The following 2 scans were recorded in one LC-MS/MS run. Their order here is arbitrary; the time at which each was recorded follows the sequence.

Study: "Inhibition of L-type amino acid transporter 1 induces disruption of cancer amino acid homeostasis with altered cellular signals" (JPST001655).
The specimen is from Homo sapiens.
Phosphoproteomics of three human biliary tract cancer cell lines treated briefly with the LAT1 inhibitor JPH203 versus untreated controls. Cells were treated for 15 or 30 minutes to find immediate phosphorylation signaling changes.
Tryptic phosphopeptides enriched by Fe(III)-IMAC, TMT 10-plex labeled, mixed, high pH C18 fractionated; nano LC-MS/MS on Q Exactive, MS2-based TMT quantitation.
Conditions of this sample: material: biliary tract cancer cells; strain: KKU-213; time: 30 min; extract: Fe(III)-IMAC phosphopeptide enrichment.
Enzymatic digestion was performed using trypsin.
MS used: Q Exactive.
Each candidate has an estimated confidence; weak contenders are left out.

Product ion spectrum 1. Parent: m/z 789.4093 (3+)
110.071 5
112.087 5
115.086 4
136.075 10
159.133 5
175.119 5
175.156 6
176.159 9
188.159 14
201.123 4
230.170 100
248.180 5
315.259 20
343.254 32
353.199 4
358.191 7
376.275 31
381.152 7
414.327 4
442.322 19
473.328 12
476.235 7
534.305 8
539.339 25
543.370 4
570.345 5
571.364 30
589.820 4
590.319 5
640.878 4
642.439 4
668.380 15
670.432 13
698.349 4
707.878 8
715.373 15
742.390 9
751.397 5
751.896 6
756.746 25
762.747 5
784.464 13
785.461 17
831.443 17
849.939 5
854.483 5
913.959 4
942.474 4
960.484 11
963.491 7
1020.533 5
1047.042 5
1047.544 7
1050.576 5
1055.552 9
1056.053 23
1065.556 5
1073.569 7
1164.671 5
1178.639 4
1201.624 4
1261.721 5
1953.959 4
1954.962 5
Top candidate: [TMT6plex]-LVEVDS[Phospho]GRQIEYEYK[TMT6plex]
P(correct): 99%
Peak labels:
m/z 112.087: imm. R-NH3
m/z 136.075: imm. Y
m/z 230.170: cleaved tag
m/z 315.259: a_1
m/z 343.254: b_1
m/z 376.275: y_1
m/z 414.327: a_2
m/z 442.322: b_2
m/z 534.305: b_8-H3PO4++
m/z 539.339: y_2
m/z 543.370: a_3
m/z 571.364: b_3
m/z 642.439: a_4
m/z 668.380: y_3
m/z 670.432: b_4
m/z 707.878: y_9++
m/z 742.390: y_10-H3PO4++
m/z 756.746: prec-H3PO4+++
m/z 785.461: b_5
m/z 831.443: y_4
m/z 854.483: b_6-H3PO4
m/z 913.959: y_13-H3PO4++
m/z 942.474: y_5-H2O
m/z 960.484: y_5
m/z 963.491: y_14-H3PO4++
m/z 1055.552: y_6-H2O
m/z 1073.569: y_6
m/z 1201.624: y_7
RT (min): 71.7

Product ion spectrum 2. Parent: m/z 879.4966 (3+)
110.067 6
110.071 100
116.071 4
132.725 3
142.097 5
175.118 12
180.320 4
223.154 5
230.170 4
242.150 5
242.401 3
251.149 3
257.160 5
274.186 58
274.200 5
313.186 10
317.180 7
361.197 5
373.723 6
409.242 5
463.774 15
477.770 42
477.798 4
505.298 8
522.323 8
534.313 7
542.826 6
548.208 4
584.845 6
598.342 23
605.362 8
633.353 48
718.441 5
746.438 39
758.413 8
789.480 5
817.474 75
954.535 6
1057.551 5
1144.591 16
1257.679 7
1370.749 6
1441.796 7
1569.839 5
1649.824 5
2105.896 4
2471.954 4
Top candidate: [TMT6plex]-FGAQLAHIQALISGIEAQLGDVR
P(correct): 99%
Peak labels:
m/z 110.071: imm. H
m/z 175.118: y_1
m/z 223.154: internal HI-CO
m/z 230.170: cleaved tag
m/z 242.150: internal QL
m/z 251.149: internal HI
m/z 257.160: y_2-NH3
m/z 274.186: y_2
m/z 313.186: internal AQL
m/z 477.770: b_7++
m/z 505.298: b_3
m/z 534.313: b_8++
m/z 598.342: b_9++
m/z 605.362: a_4
m/z 633.353: b_4
m/z 718.441: a_5
m/z 746.438: b_5
m/z 758.413: y_7
m/z 789.480: a_6
m/z 817.474: b_6
m/z 954.535: b_7
m/z 1057.551: y_10
m/z 1144.591: y_11
m/z 1257.679: y_12
m/z 1370.749: y_13
m/z 1441.796: y_14
RT (min): 128.1